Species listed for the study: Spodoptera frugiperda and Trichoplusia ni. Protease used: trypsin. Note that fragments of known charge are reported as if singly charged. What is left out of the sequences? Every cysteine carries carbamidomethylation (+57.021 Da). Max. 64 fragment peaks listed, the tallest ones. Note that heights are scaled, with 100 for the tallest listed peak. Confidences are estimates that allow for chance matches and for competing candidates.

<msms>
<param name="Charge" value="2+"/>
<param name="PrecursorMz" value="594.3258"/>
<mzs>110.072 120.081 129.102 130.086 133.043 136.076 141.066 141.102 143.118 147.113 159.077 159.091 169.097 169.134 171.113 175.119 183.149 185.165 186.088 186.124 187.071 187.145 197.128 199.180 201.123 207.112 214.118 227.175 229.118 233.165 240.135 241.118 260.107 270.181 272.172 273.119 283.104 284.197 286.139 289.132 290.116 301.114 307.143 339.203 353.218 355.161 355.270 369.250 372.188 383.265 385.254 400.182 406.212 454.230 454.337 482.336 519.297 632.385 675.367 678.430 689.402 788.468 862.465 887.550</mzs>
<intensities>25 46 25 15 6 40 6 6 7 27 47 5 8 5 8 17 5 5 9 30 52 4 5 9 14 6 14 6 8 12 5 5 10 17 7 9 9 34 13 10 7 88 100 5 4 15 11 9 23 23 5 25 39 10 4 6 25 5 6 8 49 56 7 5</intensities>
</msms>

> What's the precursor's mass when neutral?
Neutral mass: 1186.637 Da; formula: (m/z − 1.00728) × 2.

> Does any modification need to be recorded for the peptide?
None.

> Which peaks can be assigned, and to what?
y1-H2O (129.102), y1-NH3 (130.086), C(cam) immonium (133.043), internal GI-CO (143.118), y1 (147.113), a2 (159.077), internal GI (171.113), internal AN (186.088), internal NV-CO (186.124), b2 (187.071), internal IL-CO (199.180), internal NV (214.118), internal IL (227.175), internal VC (260.107), internal VGI (270.181), a3 (273.119), b3-H2O (283.104), internal GIL (284.197), y2-H2O (289.132), y2-NH3 (290.116), b3 (301.114), y2 (307.143), internal VVGI (369.250), a4 (372.188), internal VGIL (383.265), b4 (400.182), y3 (406.212), y4 (519.297), y5 (632.385), y6 (689.402), y7 (788.468)

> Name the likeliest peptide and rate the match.
DANVVGILVCK
Match confidence: 0.99

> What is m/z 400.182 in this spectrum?
The ion at m/z 400.182 is b4, corresponding to the first 4 residues (DANV), charge 1+.